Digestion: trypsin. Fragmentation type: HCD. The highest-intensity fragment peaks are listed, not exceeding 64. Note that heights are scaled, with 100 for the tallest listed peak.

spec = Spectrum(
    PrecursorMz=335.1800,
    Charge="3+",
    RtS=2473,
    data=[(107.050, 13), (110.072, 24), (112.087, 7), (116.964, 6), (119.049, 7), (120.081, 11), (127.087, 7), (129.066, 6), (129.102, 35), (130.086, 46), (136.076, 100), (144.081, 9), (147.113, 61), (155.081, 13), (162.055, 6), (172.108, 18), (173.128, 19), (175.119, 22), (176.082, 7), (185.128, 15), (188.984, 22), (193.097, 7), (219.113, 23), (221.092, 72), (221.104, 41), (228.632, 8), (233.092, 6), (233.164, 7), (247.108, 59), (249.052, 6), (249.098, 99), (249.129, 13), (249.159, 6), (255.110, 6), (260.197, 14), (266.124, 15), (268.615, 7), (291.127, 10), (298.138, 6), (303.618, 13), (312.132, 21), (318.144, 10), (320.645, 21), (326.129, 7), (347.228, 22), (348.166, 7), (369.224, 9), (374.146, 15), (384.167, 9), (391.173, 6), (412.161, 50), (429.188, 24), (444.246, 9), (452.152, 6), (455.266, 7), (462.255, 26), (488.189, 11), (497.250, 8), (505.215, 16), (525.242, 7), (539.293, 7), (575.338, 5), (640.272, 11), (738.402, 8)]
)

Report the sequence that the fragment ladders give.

The 3+ precursor at m/z 335.1800 corresponds to a neutral mass of 1002.518 Da.

With water plus a proton (19.018) as the starting point, the y ladder from the C-terminus reads:
y1 147.113: +128.095 = K
y2 260.197: +113.084 = L/I
y3 347.228: +87.031 = S
y4 462.255: +115.027 = D
y5 575.338: +113.083 = L/I
y6 738.402: +163.064 = Y
The whole peptide (MH+) lies 265.12 above the last y ion, matching a gap that may be H + Q (this step gives no order)

Here is the b series, read from the N-terminus and starting from a proton (1.007):
b2 266.124: +265.117 = a gap that may be H + Q (this step gives no order)
b3 429.188: +163.064 = Y

Reading, N- to C-terminus: (265.117 Da)YLDSLK (unresolved stretches are given as masses). Leu and Ile weigh the same, so both are written L.

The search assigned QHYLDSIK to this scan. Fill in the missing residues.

QH accounts for the 265.117 gap (calc. 265.117).
The peptide's calculated mass is 1002.513 Da.

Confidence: 90%
What each peak is:
110.072,imm(H)
129.102,y1-H2O
130.086,y1-NH3
136.076,imm(Y)
147.113,y1
249.098,b2-NH3
260.197,y2
266.124,b2
347.228,y3
412.161,b3-NH3
429.188,b3
444.246,y4-H2O
462.255,y4
525.242,b4-NH3
575.338,y5
640.272,b5-NH3
738.402,y6